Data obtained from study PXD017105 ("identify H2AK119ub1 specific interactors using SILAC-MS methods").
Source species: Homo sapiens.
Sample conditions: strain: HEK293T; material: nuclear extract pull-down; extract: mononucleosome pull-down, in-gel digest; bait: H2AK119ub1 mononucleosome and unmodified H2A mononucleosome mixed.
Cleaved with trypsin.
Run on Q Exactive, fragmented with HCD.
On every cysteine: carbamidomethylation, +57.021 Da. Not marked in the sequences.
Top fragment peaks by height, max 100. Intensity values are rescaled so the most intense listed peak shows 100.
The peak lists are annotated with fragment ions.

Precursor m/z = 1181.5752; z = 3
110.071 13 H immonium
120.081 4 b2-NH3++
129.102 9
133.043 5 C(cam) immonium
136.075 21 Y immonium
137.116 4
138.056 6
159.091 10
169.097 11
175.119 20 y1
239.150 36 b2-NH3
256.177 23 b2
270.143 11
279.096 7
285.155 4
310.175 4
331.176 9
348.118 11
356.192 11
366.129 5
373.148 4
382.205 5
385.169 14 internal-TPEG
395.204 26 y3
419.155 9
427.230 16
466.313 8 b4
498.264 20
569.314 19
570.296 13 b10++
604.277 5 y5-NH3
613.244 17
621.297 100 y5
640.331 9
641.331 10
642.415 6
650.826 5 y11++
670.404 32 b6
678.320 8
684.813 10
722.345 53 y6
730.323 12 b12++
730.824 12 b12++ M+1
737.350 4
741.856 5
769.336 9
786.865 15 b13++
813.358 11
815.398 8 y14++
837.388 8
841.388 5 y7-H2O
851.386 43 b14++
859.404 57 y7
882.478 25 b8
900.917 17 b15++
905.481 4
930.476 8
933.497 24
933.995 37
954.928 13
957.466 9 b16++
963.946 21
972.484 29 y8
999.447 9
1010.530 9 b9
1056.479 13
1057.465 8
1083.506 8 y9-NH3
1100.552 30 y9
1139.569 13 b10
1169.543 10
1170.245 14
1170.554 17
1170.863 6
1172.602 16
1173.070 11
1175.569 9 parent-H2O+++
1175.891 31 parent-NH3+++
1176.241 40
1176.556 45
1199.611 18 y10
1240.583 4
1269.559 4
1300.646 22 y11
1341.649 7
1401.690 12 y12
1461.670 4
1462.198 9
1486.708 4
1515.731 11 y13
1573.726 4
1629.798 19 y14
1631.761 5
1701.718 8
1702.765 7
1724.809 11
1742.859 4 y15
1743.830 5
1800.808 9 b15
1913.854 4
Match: VRPLGFPDQECCIEVINNTTVQLHTPEGYR, 99%
Modified residues: only the fixed ones
Mass error: -1.3 ppm
Backbone bonds with an ion: 22 of 29
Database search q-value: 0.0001
Protein: Kinesin-like protein KIF23 (KIF23, Q02241)
Organism: Homo sapiens
Residues whose order the peaks leave open: V1-R2, P3-L4, G5-F6, P7-D8, P26-E27, G28-Y29